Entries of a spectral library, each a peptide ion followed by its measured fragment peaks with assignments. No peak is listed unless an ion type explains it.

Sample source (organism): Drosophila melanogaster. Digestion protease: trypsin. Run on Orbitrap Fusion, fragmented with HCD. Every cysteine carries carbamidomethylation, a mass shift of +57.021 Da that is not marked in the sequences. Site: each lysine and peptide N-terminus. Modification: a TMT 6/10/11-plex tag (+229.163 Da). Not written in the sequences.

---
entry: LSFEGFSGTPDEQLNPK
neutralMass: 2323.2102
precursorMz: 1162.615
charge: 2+
x: [230.170,315.259,343.254,376.275,402.291,430.287,470.188,473.328,549.361,577.355,583.270,587.372,678.403,700.453,706.396,763.417,882.492,910.486,957.558,969.527,997.519,1036.533,1054.537,1127.593,1137.575,1155.583,1169.633,1327.715,1367.666,1496.709,1618.830,1624.769,1851.884]
intensity: [95,11,17,19,6,24,12,100,9,12,4,17,8,7,30,14,14,19,7,5,14,4,12,9,7,21,14,4,12,11,4,9,6]
assignment: ["cleaved tag","a1","b1","y1","a2","b2","internal-PDEQ","y2","a3","b3","internal-PDEQL","y3","a4","y4","b4","b5","a6","b6","y6","a7","b7","b8-H2O","b8","a9","b9-H2O","b9","y8","y10","b11","b12","y13","b13","b15"]
Probability: 99%

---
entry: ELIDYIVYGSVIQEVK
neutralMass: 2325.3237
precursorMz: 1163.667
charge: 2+
x: [136.075,230.169,244.129,331.218,359.212,376.275,444.300,472.297,475.344,557.383,585.381,604.386,700.407,732.445,835.473,845.528,863.469,976.553,1031.631,1075.620,1088.653,1238.683,1251.706,1350.779,1382.737,1626.922]
intensity: [10,42,6,10,35,45,12,48,22,5,12,12,100,21,10,15,53,53,9,33,15,8,23,13,9,8]
assignment: ["Y immonium","cleaved tag","internal-GSV","a1","b1","y1","a2","b2","y2","a3","b3","y3","b4","y4","a5","y5","b5","b6","y7","b7","y8","b8","y9","y10","b10","y12"]
Probability: 99%

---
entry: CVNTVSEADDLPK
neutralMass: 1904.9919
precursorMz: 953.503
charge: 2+
x: [230.170,362.205,376.276,390.200,461.275,473.328,489.269,586.413,603.314,676.363,704.362,803.430,1205.565,1320.591]
intensity: [75,15,41,41,13,100,21,38,24,17,31,27,14,44]
assignment: ["cleaved tag","a1","y1","b1","a2","y2","b2","y3","b3","a4","b4","b5","b9","b10"]
Probability: 99%